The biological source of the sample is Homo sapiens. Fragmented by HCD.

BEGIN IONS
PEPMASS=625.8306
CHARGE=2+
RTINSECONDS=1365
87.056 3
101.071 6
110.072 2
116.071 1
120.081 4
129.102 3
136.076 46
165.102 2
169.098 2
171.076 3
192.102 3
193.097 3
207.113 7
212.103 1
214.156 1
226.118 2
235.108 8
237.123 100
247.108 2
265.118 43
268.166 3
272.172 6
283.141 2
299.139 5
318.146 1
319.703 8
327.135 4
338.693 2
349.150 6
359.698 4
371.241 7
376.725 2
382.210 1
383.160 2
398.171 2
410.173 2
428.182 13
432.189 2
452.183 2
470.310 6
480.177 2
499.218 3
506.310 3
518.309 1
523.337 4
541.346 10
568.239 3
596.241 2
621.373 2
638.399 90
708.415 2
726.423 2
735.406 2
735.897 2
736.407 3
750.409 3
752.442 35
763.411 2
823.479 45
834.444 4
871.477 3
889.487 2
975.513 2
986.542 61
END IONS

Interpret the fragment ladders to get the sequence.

Converting the precursor at m/z 625.8306 (2+) to neutral mass gives 1249.647 Da.

Start at 19.018 (water plus a proton) and follow the y series from the C-terminus:
y1 116.071: +97.053 = P
y2 272.172: +156.101 = R
y3 371.241: +99.069 = V
y4 470.310: +99.069 = V
y5 541.346: +71.036 = A
y6 638.399: +97.053 = P
y7 752.442: +114.043 = N
y8 823.479: +71.037 = A
y9 986.542: +163.063 = Y
Between the last y ion and the whole peptide (MH+): 264.11 = a mass that would fit T + Y

b ladder, read from the N-terminal end, beginning with a proton (1.007):
b2 265.118: +264.111 = a mass that would fit T + Y
b3 428.182: +163.064 = Y
b4 499.218: +71.036 = A

Reading, N- to C-terminus: [264.111]YANPAVVRP (unresolved stretches are given as masses).

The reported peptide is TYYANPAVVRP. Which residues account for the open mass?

264.111 = TY (calculated 264.111)
Whole peptide: calculated 1249.646 Da, measured 1249.647.

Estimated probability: 0.99
Fragment ions: 87.056 -> N immonium | 116.071 -> y1 | 136.076 -> Y immonium | 169.098 -> int. PA | 207.113 -> int. YA-CO | 212.103 -> int. NP | 235.108 -> int. YA | 237.123 -> a2 | 247.108 -> b2-H2O | 265.118 -> b2 | 268.166 -> int. PAV | 272.172 -> y2 | 283.141 -> int. ANP | 299.139 -> int. YY-CO | 319.703 -> y6^2+ | 327.135 -> int. YY | 349.150 -> int. YAN | 371.241 -> y3 | 376.725 -> y7^2+ | 382.210 -> int. NPAV | 398.171 -> int. YYA | 410.173 -> b3-H2O | 428.182 -> b3 | 470.310 -> y4 | 499.218 -> b4 | 523.337 -> int. PAVVR | 541.346 -> y5 | 596.241 -> b5-NH3 | 621.373 -> y6-NH3 | 638.399 -> y6 | 752.442 -> y7 | 823.479 -> y8 | 986.542 -> y9